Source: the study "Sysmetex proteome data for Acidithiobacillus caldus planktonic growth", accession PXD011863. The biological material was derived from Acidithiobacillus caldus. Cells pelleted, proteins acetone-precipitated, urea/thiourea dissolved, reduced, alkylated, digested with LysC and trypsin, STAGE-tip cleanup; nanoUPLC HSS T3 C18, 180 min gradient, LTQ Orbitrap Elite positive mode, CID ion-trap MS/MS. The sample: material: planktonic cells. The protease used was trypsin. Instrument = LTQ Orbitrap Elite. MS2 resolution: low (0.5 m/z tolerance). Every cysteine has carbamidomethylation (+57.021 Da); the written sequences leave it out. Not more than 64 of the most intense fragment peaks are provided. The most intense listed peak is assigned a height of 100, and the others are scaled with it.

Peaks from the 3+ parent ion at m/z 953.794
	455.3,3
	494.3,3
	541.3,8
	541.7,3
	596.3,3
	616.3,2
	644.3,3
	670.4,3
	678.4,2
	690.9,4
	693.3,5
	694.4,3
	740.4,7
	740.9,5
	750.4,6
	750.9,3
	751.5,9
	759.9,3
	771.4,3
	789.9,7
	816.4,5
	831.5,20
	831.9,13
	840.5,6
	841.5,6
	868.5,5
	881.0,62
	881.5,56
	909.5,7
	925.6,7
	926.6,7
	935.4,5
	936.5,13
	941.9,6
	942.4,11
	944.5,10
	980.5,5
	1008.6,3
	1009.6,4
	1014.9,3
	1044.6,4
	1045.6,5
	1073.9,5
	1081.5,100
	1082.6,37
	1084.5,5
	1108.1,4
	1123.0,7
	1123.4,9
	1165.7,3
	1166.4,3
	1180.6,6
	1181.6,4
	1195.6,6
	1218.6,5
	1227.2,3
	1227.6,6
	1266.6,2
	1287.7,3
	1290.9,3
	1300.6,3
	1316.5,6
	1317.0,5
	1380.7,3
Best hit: TAEDYLGETVTEAVVTVPAYFNDAQR [0.90]
PTMs: none
Chemical formula: C126H191N31O45
Calculated mass: 2858.3610 Da
Share of listed intensity explained: 43%
Species: Acidithiobacillus caldus
Observed mass: 2858.360 Da
Order taken from the database: T1-L6, G7-T9, V10-V15, T16-V17, P18-R26
Ions assigned: 1081.5 y9 | 541.3 y9^2+ | 693.3 b6 | 980.5 b9 +GET | 789.9 b15^2+ | 881.0 b17-18^2+ | 831.5 b16-18^2+ or y15-18^2+ | 694.4 b6 isotope | 1082.6 y9 isotope